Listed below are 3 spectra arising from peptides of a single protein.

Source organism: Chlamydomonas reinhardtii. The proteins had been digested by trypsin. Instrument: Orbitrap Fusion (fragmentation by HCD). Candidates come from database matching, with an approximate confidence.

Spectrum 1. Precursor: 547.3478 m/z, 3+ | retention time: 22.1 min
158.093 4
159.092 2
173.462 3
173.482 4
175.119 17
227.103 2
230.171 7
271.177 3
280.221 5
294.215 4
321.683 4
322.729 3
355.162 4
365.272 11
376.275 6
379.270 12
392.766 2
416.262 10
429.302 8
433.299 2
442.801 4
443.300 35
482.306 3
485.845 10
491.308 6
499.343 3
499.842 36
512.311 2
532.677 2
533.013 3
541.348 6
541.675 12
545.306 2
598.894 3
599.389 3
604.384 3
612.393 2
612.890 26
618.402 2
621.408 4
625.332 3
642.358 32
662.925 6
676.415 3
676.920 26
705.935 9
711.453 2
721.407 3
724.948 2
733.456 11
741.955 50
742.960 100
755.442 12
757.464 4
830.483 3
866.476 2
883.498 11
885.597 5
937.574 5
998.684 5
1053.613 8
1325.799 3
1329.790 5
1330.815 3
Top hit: (tmt)-K(tmt)GLQLPEQLR
Posterior probability: 0.99
Identified fragments: 499.84 = b5^2+, 443.30 = b4^2+, 642.36 = y5, 612.89 = b7^2+, 676.92 = b8^2+, 175.12 = y1, 541.68 = parent-NH3^3+, 379.27 = b3^2+, 755.44 = y6, 883.50 = y7, 733.46 = b9^2+, 416.26 = y3, 1053.61 = y9, 230.17 = tag ion, 541.35 = parent-H2O^3+, 998.68 = b5, 885.60 = b4, 294.22 = b1^2+, 321.68 = y5^2+, 355.16 = int PEQ, 158.09 = y1-NH3, 322.73 = b2^2+, 625.33 = y5-NH3, 271.18 = y2-NH3, 227.10 = int PE, 866.48 = y7-NH3, 545.31 = y4, 724.95 = b9-NH3^2+

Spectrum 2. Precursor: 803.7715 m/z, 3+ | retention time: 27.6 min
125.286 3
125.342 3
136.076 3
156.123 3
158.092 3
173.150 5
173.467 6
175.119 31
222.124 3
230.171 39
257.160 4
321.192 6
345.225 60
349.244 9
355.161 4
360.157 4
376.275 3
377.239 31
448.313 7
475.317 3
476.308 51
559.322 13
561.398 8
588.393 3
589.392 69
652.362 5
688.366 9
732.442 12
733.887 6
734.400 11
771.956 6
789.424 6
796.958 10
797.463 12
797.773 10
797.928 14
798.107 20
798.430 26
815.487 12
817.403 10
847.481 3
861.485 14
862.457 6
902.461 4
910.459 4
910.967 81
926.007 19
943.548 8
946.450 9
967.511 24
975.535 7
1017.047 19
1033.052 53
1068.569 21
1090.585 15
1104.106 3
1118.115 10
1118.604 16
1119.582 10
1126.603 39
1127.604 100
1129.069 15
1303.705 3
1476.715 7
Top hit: (tmt)-FVIPEQYK(tmt)EEEVDAVR
Posterior probability: 0.99
Identified fragments: 910.97 = y13^2+, 589.39 = b3, 345.23 = y3, 1033.05 = b13^2+, 476.31 = b2, 230.17 = tag ion, 175.12 = y1, 377.24 = b1, 967.51 = y14^2+, 1068.57 = b14^2+, 798.11 = parent-NH3^3+, 926.01 = b11^2+, 1017.05 = y15^2+, 797.93 = y11^2+, 861.49 = b10^2+, 559.32 = y5, 815.49 = b5, 732.44 = b8^2+, 797.46 = b9^2+ 13C, 817.40 = y7, 796.96 = b9^2+, 797.77 = parent-H2O^3+, 1118.12 = b15^2+, 349.24 = a1, 946.45 = y8, 688.37 = y6, 561.40 = a3, 943.55 = b6, 448.31 = a2, 975.54 = b12^2+, 733.89 = y10^2+, 652.36 = y9^2+, 355.16 = int PEQ, 257.16 = y2-NH3, 902.46 = y13-NH3^2+, 1303.71 = y9, 158.09 = y1-NH3, 136.08 = Imm-Y

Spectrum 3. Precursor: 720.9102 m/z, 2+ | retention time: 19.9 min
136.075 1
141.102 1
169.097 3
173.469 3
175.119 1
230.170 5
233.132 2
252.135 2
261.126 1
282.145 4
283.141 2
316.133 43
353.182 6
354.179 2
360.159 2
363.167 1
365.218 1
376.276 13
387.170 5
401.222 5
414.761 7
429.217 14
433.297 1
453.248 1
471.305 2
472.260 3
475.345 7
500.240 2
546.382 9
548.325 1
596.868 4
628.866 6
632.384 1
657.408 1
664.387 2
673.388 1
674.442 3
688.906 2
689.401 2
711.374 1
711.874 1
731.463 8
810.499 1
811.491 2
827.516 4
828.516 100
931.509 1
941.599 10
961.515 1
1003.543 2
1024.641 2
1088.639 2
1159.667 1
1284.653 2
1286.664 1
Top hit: (ac)-AAPAM(ox)LPGQAVK(tmt)
Posterior probability: 0.99
Identified fragments: 828.52 = y6, 316.13 = int PAM(ox), 429.22 = int PAM(ox)L, 376.28 = y1, 941.60 = y7, 546.38 = y3, 731.46 = y5, 475.35 = y2, 414.76 = y6^2+, 353.18 = b4, 628.87 = y10^2+, 230.17 = tag ion, 387.17 = int APAM(ox), 596.87 = y10-CH4SO^2+, 282.15 = b3, 169.10 = int AP, 674.44 = y4, 283.14 = int PGQ, 354.18 = int PGQA, 688.91 = parent-CH4SO^2+, 471.31 = y7^2+, 811.49 = y6-NH3, 664.39 = y11^2+, 1088.64 = y8, 233.13 = int M(ox)L-CO, 1024.64 = y8-CH4SO, 453.25 = int PGQAV, 141.10 = int AP-CO, 1159.67 = y9, 632.38 = y11-CH4SO^2+, 657.41 = y4-NH3, 261.13 = int M(ox)L

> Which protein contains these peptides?
Cytoplasmic dynein 2 light intermediate chain 1 (D1BLIC, Q7XA07).

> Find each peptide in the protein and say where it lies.
AAPAMLPGQAVK (2-13), KGLQLPEQLR (164-173), FVIPEQYKEEEVDAVR (342-357).

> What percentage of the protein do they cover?
The protein has 427 residues and they cover 38 of them (9%).